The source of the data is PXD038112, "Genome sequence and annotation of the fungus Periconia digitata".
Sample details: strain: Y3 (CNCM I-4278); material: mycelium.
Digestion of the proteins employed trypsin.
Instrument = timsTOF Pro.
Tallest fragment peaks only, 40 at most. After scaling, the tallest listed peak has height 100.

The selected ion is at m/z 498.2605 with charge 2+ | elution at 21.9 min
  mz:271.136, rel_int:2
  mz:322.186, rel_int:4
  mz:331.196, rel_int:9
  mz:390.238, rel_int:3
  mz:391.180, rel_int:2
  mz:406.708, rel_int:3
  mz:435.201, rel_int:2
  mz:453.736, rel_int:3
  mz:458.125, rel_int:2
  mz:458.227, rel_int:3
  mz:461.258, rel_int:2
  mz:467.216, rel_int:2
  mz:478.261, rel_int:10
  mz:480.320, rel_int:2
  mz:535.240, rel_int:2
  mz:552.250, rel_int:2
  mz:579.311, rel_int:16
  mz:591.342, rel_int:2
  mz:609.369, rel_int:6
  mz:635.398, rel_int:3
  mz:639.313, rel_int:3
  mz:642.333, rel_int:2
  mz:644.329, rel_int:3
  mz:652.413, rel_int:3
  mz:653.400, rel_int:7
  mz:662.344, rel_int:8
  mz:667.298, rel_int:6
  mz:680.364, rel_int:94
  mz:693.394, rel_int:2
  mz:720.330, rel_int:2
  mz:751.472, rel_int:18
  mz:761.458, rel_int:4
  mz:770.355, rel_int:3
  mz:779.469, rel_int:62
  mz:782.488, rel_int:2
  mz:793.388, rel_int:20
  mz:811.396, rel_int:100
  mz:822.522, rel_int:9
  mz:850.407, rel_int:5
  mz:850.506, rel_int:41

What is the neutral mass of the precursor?
In daltons, 994.506, from (m/z − 1.00728) × 2.

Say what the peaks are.
331.196 -> y3, 478.261 -> y4, 579.311 -> y5, 680.364 -> y6, 811.396 -> y7, 662.344 -> y6-H2O, 793.388 -> y7-H2O, 453.736 -> y8-H2O++

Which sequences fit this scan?
1. ALMTTFPSK - 99%

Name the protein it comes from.
Uncharacterized protein (PDIGIT_LOCUS2632, A0A9W4U757), residues 396 to 404.

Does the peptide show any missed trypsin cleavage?
None present.

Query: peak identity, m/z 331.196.
What appears at m/z 331.196 is y3, namely the last 3 residues (PSK), charge 1+.

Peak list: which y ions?
y3, y4, y5, y6 and y7.